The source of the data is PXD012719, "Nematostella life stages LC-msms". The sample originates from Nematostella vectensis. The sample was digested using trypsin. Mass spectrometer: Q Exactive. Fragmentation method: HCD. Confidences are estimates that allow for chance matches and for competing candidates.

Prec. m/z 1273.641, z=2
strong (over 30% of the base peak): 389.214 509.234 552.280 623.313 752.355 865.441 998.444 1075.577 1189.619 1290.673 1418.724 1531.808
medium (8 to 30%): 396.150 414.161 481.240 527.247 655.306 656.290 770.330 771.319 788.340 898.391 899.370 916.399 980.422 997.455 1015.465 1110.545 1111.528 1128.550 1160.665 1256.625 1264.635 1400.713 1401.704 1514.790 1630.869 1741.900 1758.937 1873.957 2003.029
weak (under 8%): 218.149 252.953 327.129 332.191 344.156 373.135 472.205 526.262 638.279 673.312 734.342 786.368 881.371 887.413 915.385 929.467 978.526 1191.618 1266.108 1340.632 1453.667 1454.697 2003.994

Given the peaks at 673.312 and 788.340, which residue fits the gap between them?
The match is aspartate (D): gap 115.028, residue mass 115.027.

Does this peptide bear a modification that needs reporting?
Negative.

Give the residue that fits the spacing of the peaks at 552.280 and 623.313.
The residue matching the gap of 71.033 is alanine (A), residue mass 71.037.

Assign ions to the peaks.
y2 +AK = 218.149; y3 +N = 332.191; y4 +G = 389.214; y5 +Y = 552.280; y6 +A = 623.313; y7 +E = 752.355; y8 +L = 865.441; y9 +I = 978.526; y10 +P = 1075.577; y11 +N = 1189.619; y12 +T = 1290.673; y13 +Q = 1418.724; y14 +I = 1531.808; y15 +V = 1630.869; y16 +Q = 1758.937; y17 +D = 1873.957; b4 = 344.156; b7 +SLE = 673.312; b8 +D = 788.340; b9 +Q = 916.399; b10 +V = 1015.465; b11 +I = 1128.550; y7-H2O = 734.342; y13-H2O = 1400.713; y13-NH3 = 1401.704; y14-NH3 = 1514.790; y16-NH3 = 1741.900; b4-NH3 = 327.129; b5-NH3 = 414.161; b6-H2O = 526.262; b6-NH3 = 527.247; b7-H2O = 655.306; b7-NH3 = 656.290; b8-H2O = 770.330; b8-NH3 = 771.319; b9-H2O = 898.391; b9-NH3 = 899.370; b10-H2O = 997.455; b10-NH3 = 998.444; b11-H2O = 1110.545; b11-NH3 = 1111.528; b13-NH3 = 1340.632; parent-H2O²⁺ = 1264.635; int. EDQ = 373.135; int. EDQV = 472.205

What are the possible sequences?
QTGGSLEDQVIQTNPILEAYGNAK
Assignment confidence: confident, 99%

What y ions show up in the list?
y2, y3, y4, y5, y6, y7, y8, y9, y10, y11, y12, y13, y14, y15, y16 and y17.

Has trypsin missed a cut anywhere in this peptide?
No missed sites.